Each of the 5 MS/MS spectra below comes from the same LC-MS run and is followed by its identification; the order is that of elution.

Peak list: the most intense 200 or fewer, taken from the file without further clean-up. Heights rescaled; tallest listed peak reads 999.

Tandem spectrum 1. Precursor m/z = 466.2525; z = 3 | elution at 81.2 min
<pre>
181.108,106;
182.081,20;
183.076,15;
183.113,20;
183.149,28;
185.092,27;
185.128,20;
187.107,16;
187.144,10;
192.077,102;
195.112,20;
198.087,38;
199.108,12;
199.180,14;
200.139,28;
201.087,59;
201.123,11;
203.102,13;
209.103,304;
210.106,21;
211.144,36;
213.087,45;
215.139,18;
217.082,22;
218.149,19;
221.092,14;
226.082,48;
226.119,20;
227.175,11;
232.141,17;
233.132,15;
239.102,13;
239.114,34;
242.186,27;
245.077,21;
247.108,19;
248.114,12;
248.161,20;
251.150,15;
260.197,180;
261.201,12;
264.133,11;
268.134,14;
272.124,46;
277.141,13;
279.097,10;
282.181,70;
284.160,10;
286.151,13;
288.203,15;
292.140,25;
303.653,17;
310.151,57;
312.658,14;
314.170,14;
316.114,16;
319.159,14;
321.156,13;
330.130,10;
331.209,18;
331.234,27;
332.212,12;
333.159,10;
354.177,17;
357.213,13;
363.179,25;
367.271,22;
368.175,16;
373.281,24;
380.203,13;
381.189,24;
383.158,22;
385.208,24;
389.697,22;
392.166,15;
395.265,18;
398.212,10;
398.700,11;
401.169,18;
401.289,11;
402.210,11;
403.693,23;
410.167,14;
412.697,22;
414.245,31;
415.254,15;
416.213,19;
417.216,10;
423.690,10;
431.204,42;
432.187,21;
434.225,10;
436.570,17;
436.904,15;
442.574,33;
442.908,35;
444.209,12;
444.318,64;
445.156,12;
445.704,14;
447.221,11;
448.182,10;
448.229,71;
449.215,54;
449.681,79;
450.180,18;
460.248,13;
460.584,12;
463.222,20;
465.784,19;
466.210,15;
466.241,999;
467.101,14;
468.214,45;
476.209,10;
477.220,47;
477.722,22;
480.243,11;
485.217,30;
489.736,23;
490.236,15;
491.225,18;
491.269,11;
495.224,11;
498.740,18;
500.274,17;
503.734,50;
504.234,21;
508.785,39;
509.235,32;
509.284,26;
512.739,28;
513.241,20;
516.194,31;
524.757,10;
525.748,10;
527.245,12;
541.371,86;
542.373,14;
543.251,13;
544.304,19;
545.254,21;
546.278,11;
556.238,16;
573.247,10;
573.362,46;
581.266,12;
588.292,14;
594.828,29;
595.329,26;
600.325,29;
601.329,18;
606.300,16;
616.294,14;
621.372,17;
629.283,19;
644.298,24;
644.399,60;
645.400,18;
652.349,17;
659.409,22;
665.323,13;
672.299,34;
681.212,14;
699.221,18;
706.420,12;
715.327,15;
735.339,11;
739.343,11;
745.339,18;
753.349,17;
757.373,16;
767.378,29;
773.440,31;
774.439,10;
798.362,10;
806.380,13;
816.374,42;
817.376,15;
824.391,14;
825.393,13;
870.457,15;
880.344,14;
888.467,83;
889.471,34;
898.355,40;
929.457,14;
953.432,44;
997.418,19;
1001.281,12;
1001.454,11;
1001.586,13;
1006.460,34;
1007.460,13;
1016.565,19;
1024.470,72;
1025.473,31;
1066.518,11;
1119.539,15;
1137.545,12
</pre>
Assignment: AHTAKDEAEAILK
Est. probability: 0.99
Theoretical neutral mass: 1395.7358 Da | Error: -0.1 ppm | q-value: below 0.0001
Fragment ions: 260.197 [y(2)]; 373.281 [y(3)]; 187.144 [y(3)++]; 444.318 [y(4)]; 573.362 [y(5)]; 644.399 [y(6)]; 773.440 [y(7)]; 888.467 [y(8)]; 1016.565 [y(9)]; 508.785 [y(9)++]; 544.304 [y(10)++]; 594.828 [y(11)++]; 442.574 [y(12)+++]; 209.103 [b(2)]; 310.151 [b(3)]; 381.189 [b(4)]; 312.658 [b(6)++]; 753.349 [b(7)]; 824.391 [b(8)]; 412.697 [b(8)++]; 953.432 [b(9)]; 477.220 [b(9)++]; 1024.470 [b(10)]; 512.739 [b(10)++]; 1137.545 [b(11)]; 242.186 [y(2)-H2O]; 870.457 [y(8)-H2O]; 500.274 [y(9)-NH3++]; 292.140 [b(3)-H2O]; 363.179 [b(4)-H2O]; 491.269 [b(5)-H2O]; 606.300 [b(6)-H2O]; 303.653 [b(6)-H2O++]; 735.339 [b(7)-H2O]; 368.175 [b(7)-H2O++]; 806.380 [b(8)-H2O]; 403.693 [b(8)-H2O++]; 468.214 [b(9)-H2O++]; 1006.460 [b(10)-H2O]; 503.734 [b(10)-H2O++]; 1119.539 [b(11)-H2O]; 181.108 [a(2)]; 460.248 [prec-H2O+++]; 183.076 [EA-H2O internal]; 185.128 [AI internal]; 199.180 [IL-CO internal]; 200.139 [AK internal]; 201.087 [EA internal]; 217.082 [DE-CO internal]; 227.175 [IL internal]; 239.114 [HT internal]; 245.077 [DE internal]; 272.124 [AEA internal]; 314.170 [EAI internal]; 316.114 [DEA internal]; 330.130 [EAE internal]; 385.208 [AEAI internal]; 401.169 [EAEA internal]; 416.213 [TAKD internal]; 444.209 [AKDE internal]; 445.156 [DEAE internal]; 210.106 [b(2) isotope]; 261.201 [y(2) isotope]; 417.216 [TAKD internal isotope]; 442.908 [y(12)+++ isotope]; 460.584 [prec-H2O+++ isotope]; 477.722 [b(9)++ isotope]; 504.234 [b(10)-H2O++ isotope]; 509.284 [y(9)++ isotope]; 513.241 [b(10)++ isotope]; 595.329 [y(11)++ isotope]; 645.400 [y(6) isotope]; 774.439 [y(7) isotope]; 825.393 [b(8) isotope]; 889.471 [y(8) isotope]; 1007.460 [b(10)-H2O isotope]; 1025.473 [b(10) isotope]

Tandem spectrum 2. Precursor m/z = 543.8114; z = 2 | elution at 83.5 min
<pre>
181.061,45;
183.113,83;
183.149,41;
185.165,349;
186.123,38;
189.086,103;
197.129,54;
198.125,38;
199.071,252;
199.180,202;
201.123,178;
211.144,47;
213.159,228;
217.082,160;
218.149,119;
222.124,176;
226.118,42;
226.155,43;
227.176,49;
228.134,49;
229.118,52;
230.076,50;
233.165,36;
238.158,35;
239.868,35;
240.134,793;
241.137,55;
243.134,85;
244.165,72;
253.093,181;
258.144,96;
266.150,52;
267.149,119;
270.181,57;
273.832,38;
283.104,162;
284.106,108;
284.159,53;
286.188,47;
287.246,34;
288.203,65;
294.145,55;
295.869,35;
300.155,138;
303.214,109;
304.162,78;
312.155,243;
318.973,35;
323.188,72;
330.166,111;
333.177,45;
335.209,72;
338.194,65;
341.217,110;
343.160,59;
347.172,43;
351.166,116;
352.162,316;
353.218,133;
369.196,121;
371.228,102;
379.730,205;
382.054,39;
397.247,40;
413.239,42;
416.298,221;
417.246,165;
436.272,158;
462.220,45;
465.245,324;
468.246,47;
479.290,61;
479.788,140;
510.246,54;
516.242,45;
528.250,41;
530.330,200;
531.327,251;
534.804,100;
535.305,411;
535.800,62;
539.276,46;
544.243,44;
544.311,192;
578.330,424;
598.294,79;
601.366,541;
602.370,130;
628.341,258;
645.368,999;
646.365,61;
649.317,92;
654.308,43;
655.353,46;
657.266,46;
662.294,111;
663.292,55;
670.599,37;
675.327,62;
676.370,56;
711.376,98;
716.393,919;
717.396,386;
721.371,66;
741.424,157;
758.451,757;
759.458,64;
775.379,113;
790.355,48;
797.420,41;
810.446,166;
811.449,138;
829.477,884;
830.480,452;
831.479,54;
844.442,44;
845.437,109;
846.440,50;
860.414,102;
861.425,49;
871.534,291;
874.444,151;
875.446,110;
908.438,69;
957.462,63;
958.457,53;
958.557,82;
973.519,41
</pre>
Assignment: EKIDALIER
Est. probability: 0.99
Theoretical neutral mass: 1085.6081 Da | Error: +0.2 ppm | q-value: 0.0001
Fragment ions: 304.162 [y(2)]; 417.246 [y(3)]; 530.330 [y(4)]; 601.366 [y(5)]; 716.393 [y(6)]; 829.477 [y(7)]; 479.290 [y(8)++]; 258.144 [b(2)]; 371.228 [b(3)]; 240.134 [b(2)-H2O]; 353.218 [b(3)-H2O]; 468.246 [b(4)-H2O]; 534.804 [prec-H2O++]; 300.155 [IDA internal]; 413.239 [IDAL internal]; 241.137 [b(2)-H2O isotope]; 602.370 [y(5) isotope]; 717.396 [y(6) isotope]; 830.480 [y(7) isotope]; 831.479 [y(7) 2nd isotope]
Another precursor seems to contribute: DHVIIPPANNVEDAK, 3+, precursor 544.62. Ions: 218.149 [y(2)]; 253.093 [b(2)]; 333.177 [y(3)]; 352.162 [b(3)]; 462.220 [y(4)]; 465.245 [b(4)]; 578.330 [b(5)]; 675.327 [y(6)]; 860.414 [y(8)]; 957.462 [y(9)]

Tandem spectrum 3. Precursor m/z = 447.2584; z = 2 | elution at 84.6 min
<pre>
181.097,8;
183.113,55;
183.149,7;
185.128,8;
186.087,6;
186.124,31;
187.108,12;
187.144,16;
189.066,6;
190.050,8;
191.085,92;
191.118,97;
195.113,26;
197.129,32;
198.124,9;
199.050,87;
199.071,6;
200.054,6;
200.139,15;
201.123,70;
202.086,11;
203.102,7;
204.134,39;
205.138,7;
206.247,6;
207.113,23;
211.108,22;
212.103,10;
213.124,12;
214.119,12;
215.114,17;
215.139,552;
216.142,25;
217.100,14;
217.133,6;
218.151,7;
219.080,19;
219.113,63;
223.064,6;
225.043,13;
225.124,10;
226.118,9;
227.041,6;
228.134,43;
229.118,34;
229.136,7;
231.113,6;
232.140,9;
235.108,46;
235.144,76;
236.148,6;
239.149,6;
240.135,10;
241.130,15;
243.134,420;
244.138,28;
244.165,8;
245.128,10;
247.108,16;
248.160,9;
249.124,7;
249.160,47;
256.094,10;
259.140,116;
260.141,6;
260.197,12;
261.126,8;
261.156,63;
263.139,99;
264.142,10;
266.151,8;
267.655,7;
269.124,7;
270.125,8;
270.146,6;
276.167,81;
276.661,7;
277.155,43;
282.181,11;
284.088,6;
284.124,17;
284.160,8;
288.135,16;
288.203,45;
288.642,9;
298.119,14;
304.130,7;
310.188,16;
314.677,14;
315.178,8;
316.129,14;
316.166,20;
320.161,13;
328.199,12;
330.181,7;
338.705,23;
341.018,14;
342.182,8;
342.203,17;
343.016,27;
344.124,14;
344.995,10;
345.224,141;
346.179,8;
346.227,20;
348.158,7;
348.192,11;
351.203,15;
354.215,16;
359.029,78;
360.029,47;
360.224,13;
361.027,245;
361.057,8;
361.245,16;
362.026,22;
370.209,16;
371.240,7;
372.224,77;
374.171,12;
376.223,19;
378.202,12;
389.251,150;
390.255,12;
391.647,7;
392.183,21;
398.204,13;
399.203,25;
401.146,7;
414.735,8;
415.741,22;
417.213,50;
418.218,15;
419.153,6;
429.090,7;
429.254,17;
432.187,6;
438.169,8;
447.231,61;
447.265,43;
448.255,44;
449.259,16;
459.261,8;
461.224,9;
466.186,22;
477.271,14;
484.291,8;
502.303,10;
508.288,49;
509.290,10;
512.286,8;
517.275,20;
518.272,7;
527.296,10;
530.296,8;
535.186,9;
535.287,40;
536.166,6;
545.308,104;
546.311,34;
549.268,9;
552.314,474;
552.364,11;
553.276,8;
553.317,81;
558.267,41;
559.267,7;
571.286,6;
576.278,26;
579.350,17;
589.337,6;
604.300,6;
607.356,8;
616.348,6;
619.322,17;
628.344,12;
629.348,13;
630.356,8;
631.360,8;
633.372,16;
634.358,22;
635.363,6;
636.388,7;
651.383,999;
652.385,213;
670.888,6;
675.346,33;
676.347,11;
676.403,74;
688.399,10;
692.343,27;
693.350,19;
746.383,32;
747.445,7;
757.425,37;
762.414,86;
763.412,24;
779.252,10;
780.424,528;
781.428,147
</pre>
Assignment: IEVYLTR
Est. probability: 0.99
Theoretical neutral mass: 892.5018 Da | Error: +0.5 ppm | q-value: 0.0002
Fragment ions: 276.167 [y(2)]; 389.251 [y(3)]; 552.314 [y(4)]; 276.661 [y(4)++]; 651.383 [y(5)]; 780.424 [y(6)]; 243.134 [b(2)]; 342.203 [b(3)]; 259.140 [y(2)-NH3]; 371.240 [y(3)-H2O]; 372.224 [y(3)-NH3]; 535.287 [y(4)-NH3]; 267.655 [y(4)-H2O++]; 633.372 [y(5)-H2O]; 634.358 [y(5)-NH3]; 762.414 [y(6)-H2O]; 225.124 [b(2)-H2O]; 215.139 [a(2)]; 201.123 [EV-CO internal]; 211.108 [EV-H2O internal]; 229.118 [EV internal]; 235.144 [VY-CO internal]; 249.160 [YL-CO internal]; 263.139 [VY internal]; 277.155 [YL internal]; 374.171 [EVY-H2O internal]; 376.223 [VYL internal]; 378.202 [YLT internal]; 392.183 [EVY internal]; 477.271 [VYLT internal]; 216.142 [a(2) isotope]; 236.148 [VY-CO internal isotope]; 244.138 [b(2) isotope]; 260.141 [y(2)-NH3 isotope]; 264.142 [VY internal isotope]; 390.255 [y(3) isotope]; 553.317 [y(4) isotope]; 635.363 [y(5)-NH3 isotope]; 652.385 [y(5) isotope]; 763.412 [y(6)-H2O isotope]; 781.428 [y(6) isotope]
Another precursor seems to contribute: M[Oxidation]APAFTLK, 2+, precursor 447.74. Ions: 219.080 [b(2)]; 260.197 [y(2)]; 361.245 [y(3)]; 579.350 [y(5)]; 676.403 [y(6)]; 747.445 [y(7)]

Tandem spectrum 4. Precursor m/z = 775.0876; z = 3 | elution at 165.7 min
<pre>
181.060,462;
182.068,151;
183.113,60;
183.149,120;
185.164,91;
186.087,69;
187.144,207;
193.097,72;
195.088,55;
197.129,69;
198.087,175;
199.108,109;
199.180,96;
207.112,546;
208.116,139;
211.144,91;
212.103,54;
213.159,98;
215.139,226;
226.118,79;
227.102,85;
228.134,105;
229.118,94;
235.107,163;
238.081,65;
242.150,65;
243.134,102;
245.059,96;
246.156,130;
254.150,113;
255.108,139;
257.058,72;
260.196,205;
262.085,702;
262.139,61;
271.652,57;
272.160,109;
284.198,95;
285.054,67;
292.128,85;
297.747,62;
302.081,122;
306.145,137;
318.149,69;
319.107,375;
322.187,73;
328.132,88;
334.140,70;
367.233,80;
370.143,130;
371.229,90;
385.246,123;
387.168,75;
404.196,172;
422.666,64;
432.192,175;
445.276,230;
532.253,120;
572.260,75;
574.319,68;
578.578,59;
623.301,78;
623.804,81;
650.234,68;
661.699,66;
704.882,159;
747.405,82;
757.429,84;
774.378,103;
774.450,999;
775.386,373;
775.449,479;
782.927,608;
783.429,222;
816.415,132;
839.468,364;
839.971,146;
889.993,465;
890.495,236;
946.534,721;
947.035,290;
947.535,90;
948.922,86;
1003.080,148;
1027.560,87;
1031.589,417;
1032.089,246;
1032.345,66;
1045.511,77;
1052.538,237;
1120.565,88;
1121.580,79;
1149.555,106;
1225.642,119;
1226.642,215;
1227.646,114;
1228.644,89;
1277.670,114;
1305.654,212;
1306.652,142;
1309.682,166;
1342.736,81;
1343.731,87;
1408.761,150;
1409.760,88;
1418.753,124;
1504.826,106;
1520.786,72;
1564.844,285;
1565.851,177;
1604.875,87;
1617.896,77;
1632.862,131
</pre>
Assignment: NM[Oxidation]GILTIGVVTRPFSFEGQIK
Est. probability: 0.99
Theoretical neutral mass: 2322.2406 Da | Error: +0.2 ppm | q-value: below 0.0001
Fragment ions: 260.196 [y(2)]; 445.276 [y(4)]; 574.319 [y(5)]; 1052.538 [y(9)]; 1309.682 [y(11)]; 1408.761 [y(12)]; 704.882 [y(12)++]; 1564.844 [y(14)]; 782.927 [y(14)++]; 839.468 [y(15)++]; 889.993 [y(16)++]; 946.534 [y(17)++]; 1003.080 [y(18)++]; 1031.589 [y(19)++]; 262.085 [b(2)]; 319.107 [b(3)]; 432.192 [b(4)]; 371.229 [y(3)-NH3]; 198.087 [b(2)-CH4SO]; 245.059 [b(2)-NH3]; 255.108 [b(3)-CH4SO]; 302.081 [b(3)-NH3]; 404.196 [a(4)]; 186.087 [GQ internal]; 187.144 [LT-CO internal]; 197.129 [LT-H2O internal]; 207.112 [FS-CO internal]; 215.139 [LT internal]; 235.107 [FS internal]; 242.150 [QI internal]; 254.150 [TIG-H2O internal]; 272.160 [TIG internal]; 284.198 [GIL internal]; 318.149 [M[Oxidation]GI internal]; 334.140 [FEG internal]; 385.246 [GILT internal]; 208.116 [FS-CO internal isotope]; 783.429 [y(14)++ isotope]; 839.971 [y(15)++ isotope]; 890.495 [y(16)++ isotope]; 947.035 [y(17)++ isotope]; 947.535 [y(17)++ 2nd isotope]; 1032.089 [y(19)++ isotope]; 1409.760 [y(12) isotope]; 1565.851 [y(14) isotope]

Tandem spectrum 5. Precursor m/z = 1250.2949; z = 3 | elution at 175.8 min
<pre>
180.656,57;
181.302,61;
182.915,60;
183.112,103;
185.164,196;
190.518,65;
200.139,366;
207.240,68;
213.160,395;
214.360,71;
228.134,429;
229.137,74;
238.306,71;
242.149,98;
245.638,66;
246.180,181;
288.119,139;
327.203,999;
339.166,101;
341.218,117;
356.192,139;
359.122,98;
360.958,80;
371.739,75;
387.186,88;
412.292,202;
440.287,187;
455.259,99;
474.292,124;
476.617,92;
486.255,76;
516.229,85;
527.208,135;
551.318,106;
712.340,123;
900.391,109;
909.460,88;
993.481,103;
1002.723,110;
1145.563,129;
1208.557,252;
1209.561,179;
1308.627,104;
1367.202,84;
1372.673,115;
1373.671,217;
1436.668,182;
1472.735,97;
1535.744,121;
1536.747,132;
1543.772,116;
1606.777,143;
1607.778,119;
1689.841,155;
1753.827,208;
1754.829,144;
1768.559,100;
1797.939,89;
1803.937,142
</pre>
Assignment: VLNIQGAETGEVVTLNDEIFAVEVSEHAM[Oxidation]YLDVK
Est. probability: 0.90
Theoretical neutral mass: 3747.8553 Da | Error: +2.0 ppm | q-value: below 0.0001
Fragment ions: 246.180 [y(2)]; 474.292 [y(4)]; 1208.557 [y(10)]; 1436.668 [y(12)]; 1535.744 [y(13)]; 1606.777 [y(14)]; 1753.827 [y(15)]; 213.160 [b(2)]; 327.203 [b(3)]; 440.287 [b(4)]; 1372.673 [y(12)-CH4SO]; 1689.841 [y(15)-CH4SO]; 551.318 [b(5)-NH3]; 909.460 [b(9)-NH3]; 185.164 [a(2)]; 412.292 [a(4)]; 288.119 [ETG internal]; 341.218 [LNI internal]; 356.192 [NIQ internal]; 359.122 [NDE internal]; 387.186 [TGEV internal]; 1209.561 [y(10) isotope]; 1536.747 [y(13) isotope]; 1607.778 [y(14) isotope]; 1754.829 [y(15) isotope]

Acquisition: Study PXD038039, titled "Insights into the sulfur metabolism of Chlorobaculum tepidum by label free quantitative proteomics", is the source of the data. Organism of origin: Chlorobaculum tepidum TLS. Conditions of this sample: material: whole cell lysate; time: 20 hours post incubation. The proteins underwent trypsin digestion. Fragmentation mode: HCD.